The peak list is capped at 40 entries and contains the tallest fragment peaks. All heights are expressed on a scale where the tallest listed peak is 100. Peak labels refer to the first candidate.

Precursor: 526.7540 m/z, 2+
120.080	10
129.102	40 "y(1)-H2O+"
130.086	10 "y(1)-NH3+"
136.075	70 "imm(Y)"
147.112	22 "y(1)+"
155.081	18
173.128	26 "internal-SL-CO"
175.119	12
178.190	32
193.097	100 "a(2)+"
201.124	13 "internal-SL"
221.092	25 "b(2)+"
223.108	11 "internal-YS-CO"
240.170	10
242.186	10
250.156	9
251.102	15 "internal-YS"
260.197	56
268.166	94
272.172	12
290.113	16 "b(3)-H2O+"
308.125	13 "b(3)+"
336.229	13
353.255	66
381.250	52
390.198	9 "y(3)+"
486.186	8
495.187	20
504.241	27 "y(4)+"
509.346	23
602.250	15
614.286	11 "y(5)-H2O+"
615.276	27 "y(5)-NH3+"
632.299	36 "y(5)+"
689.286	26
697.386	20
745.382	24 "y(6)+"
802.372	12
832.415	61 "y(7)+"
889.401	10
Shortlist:
#1 GYSLQNNEK (almost certain)
Modifications: none
Mass error: +0.0 ppm
Intensity explained: 51%
Backbone bonds with an ion: 6 of 8
From protein: Complement factor H-related protein 5 (CFHR5, Q9BXR6)
Position in protein: 117-125
Protein's organism: Homo sapiens
Measured neutral mass: 1051.493 Da
Order not fixed by the main ion series: G1-Y2, N7-E8

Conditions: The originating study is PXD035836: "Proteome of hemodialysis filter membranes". The sample analysed here came from Homo sapiens. Conditions of this sample: material: hemodialysis membrane eluate; clinical group: end stage renal disease; treatment: hemodialysis; extract: chaotropic buffer elution; method: Orbitrap Fusion Lumos. Proteolytic enzyme: trypsin. The method of fragmentation was HCD.